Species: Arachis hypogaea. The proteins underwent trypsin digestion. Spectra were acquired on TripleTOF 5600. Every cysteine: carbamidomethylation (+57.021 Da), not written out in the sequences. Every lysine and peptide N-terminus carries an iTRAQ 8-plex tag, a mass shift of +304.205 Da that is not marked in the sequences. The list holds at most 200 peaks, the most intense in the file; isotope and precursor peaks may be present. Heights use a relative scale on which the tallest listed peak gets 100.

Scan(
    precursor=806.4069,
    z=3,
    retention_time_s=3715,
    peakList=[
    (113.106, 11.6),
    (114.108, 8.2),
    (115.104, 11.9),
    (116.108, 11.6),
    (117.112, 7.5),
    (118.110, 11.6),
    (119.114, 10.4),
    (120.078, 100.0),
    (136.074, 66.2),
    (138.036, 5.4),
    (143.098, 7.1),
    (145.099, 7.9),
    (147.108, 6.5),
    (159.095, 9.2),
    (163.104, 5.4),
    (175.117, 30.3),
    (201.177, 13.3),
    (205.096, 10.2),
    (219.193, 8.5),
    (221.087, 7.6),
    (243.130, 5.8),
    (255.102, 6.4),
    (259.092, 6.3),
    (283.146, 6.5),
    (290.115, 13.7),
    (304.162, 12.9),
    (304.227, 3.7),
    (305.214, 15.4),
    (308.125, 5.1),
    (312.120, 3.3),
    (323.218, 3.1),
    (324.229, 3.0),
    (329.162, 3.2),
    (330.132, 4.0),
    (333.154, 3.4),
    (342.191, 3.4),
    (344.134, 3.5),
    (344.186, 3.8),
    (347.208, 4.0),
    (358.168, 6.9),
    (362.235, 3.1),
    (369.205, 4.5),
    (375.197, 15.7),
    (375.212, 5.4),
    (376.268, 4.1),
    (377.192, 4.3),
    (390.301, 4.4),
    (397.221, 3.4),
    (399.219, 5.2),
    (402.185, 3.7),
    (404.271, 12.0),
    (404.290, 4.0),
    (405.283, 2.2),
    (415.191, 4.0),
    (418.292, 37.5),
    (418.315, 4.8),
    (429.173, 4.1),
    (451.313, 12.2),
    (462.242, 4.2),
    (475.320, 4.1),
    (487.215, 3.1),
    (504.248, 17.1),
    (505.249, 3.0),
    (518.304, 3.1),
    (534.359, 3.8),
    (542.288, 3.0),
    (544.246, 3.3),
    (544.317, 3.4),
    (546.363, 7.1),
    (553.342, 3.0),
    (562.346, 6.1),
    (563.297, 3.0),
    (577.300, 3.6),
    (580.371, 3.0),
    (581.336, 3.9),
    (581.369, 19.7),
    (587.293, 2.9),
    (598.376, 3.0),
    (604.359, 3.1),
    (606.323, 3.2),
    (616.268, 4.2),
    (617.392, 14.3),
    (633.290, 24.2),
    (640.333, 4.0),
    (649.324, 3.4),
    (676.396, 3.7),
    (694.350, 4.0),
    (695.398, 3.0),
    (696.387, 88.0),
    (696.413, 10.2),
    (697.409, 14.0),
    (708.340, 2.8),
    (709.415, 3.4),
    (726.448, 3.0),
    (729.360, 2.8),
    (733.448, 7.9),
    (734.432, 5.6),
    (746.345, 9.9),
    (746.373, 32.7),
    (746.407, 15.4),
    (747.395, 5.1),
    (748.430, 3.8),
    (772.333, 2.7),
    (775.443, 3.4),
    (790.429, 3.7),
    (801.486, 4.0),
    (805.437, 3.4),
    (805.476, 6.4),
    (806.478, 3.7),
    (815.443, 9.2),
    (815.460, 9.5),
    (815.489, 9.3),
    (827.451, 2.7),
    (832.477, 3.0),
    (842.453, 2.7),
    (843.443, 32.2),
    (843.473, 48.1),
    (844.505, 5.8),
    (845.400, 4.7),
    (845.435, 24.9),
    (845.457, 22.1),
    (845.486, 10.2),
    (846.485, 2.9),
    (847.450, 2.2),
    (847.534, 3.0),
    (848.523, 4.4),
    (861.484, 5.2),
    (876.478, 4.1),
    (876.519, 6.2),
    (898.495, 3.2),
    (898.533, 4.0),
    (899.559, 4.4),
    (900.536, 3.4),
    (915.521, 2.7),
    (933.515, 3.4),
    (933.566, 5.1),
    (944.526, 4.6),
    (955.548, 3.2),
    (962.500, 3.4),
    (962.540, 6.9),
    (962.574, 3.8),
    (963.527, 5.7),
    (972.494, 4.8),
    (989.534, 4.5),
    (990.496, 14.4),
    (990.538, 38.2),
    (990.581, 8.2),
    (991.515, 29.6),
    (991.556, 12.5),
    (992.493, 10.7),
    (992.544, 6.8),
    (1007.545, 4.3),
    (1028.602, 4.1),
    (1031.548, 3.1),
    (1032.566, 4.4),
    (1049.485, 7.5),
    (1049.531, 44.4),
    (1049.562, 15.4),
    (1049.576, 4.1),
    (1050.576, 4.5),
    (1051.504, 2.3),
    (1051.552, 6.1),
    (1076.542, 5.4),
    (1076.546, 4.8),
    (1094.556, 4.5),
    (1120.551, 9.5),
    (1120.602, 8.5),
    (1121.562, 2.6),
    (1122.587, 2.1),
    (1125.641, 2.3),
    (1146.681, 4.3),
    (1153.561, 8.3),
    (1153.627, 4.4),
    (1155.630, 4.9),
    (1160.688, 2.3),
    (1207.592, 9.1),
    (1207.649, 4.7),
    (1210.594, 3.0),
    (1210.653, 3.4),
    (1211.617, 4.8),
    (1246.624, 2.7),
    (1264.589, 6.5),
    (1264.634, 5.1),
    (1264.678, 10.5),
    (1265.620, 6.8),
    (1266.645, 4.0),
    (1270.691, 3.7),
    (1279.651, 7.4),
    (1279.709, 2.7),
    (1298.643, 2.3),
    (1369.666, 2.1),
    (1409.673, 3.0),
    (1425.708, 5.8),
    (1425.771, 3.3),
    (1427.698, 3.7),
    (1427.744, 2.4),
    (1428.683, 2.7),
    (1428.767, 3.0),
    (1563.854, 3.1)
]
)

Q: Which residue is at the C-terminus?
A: The residue is arginine (R).

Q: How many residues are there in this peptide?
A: It contains 18 residues.

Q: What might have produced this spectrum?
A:
  LYDFFYGSAGFVLEEAER 99%

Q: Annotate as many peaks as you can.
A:
reporter: 113.106
reporter: 114.108
reporter: 115.104
reporter: 116.108
reporter: 117.112
reporter: 118.110
reporter: 119.114
imm. Y: 136.074
y1: 175.117
int. GF: 205.096
int. EE: 259.092
int. YGS-18: 290.115
y2: 304.162
whole tag: 305.214
int. YGS: 308.125
int. EEA-18: 312.120
int. EEA: 330.132
y3-17: 358.168
y3: 375.197
a1: 390.301
b1: 418.292
y4-17: 487.215
y4: 504.248
y4 iso1: 505.249
b2: 581.369
y5-17: 616.268
y5: 633.290
b3: 696.387
y6: 746.373
a4: 815.460
b4: 843.443
y7: 845.435
b5-18: 972.494
b5: 990.538
y8: 992.493
y9: 1049.531
y10: 1120.551
y10 iso1: 1121.562
y11: 1207.592
b7: 1210.594
y12-18: 1246.624
y12: 1264.634
b8-18: 1279.651
y13-18: 1409.673
b10: 1425.708
y13: 1427.698

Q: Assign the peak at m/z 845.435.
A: The ion y7 accounts for m/z 845.435: the last 7 residues (VLEEAER), charge 1+.

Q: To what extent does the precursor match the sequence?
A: Calculated m/z 806.4037 implies an error of +3.9 ppm.

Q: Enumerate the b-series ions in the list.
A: b1, b2, b3, b4, b5, b7 and b10.

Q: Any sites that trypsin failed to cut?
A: Missed cleavages: none.